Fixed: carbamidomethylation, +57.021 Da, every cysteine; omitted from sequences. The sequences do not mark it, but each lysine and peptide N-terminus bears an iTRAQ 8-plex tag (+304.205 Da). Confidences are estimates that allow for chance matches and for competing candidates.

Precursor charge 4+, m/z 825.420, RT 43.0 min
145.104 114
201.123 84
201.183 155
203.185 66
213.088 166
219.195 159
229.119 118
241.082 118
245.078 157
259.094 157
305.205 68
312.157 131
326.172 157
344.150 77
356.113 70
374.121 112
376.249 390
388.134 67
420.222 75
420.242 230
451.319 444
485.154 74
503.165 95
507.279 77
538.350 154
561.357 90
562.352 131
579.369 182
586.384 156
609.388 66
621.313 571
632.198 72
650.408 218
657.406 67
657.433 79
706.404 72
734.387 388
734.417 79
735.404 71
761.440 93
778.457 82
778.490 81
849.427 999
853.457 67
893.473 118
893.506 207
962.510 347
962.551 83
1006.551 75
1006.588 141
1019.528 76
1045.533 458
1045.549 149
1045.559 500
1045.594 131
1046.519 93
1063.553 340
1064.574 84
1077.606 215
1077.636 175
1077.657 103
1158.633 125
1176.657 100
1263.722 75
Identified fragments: 451.32 y1 +K, 579.37 y2 +Q, 650.41 y3 +A, 778.46 y4 +Q, 893.51 y5 +D, 1006.59 y6 +L, 1077.61 y7 +A, 1263.72 y9 +SV, 420.24 b1 +D, 507.28 b2 +S, 621.31 b3 +N, 734.39 b4 +I, 849.43 b5 +D, 962.51 b6 +L, 1063.55 b7 +T, 1176.66 b8 +I, 562.35 y2-NH3, 761.44 y4-NH3, 1045.55 b7-H2O, 1046.52 b7-NH3, 1158.63 b8-H2O, 706.40 a4, 201.12 int(ID-CO), 229.12 int(ID), 241.08 int(EE-H2O), 245.08 int(ED), 259.09 int(EE), 374.12 int(EDE), 388.13 int(EEE), 503.17 int(EDEE)
Peptide call: DSNIDLTIVEDEEEESVALDQAQK 0.99
Calculated mass: 3297.6561 Da; Bonds covered: 16 of 23; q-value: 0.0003; Source protein: Caveolae associated protein 2 (CAVIN2, A0ABI7XUL2); Residues: 369-392; Precursor neutral mass: 3297.651 Da

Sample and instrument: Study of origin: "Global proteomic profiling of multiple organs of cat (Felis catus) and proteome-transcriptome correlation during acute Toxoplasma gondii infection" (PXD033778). The biological material was derived from Felis catus. Sample conditions: time: 7 days post-infection. Protein digestion was performed with trypsin. Instrument: TripleTOF 5600.